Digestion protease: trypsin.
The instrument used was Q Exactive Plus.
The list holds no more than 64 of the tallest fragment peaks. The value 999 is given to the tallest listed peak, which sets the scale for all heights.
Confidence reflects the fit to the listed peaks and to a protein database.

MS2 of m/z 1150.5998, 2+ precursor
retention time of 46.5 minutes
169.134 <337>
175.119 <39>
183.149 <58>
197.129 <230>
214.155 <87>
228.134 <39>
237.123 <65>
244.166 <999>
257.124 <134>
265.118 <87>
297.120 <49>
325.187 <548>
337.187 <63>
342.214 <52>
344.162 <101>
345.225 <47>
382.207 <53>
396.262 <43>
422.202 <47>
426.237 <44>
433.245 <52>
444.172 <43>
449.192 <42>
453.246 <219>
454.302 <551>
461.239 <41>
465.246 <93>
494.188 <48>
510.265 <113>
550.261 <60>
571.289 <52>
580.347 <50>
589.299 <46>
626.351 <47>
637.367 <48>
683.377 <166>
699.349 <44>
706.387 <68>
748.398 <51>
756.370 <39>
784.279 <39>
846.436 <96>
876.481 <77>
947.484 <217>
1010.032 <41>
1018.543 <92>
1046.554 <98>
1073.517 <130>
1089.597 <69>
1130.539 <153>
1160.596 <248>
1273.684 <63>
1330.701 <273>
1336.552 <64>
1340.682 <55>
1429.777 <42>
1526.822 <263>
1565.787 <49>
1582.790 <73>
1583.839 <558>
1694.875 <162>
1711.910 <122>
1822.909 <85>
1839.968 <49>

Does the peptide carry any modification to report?
Nope.

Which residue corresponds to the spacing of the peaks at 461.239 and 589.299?
Observed 128.060, residue mass 128.059, matched to glutamine (Q).

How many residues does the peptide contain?
22 residues long.

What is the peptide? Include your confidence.
* YTPVQQGPVGINVTYGGDPIPK: 99%

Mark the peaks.
169.134 → int(PV-CO)
197.129 → int(PV)
228.134 → int(VQ)
237.123 → a2
244.166 → y2
257.124 → int(QQ)
265.118 → b2
325.187 → int(PVQ)
344.162 → b3-H2O
382.207 → int(QGPV)
426.237 → int(TPVQ)
433.245 → a4
453.246 → int(PVQQ)
454.302 → y4
461.239 → b4
510.265 → int(PVQQG)
571.289 → b5-H2O
580.347 → int(PVGINV)
589.299 → b5
626.351 → y6
683.377 → y7
699.349 → b6-H2O
706.387 → y14-H2O(2+)
756.370 → b7-H2O
846.436 → y8
947.484 → y9
1010.032 → y20-NH3(2+)
1018.543 → y20(2+)
1046.554 → y10
1160.596 → y11
1273.684 → y12
1330.701 → y13
1429.777 → y14
1526.822 → y15
1583.839 → y16
1694.875 → y17-NH3
1711.910 → y17
1839.968 → y18

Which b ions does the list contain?
b2, b4 and b5.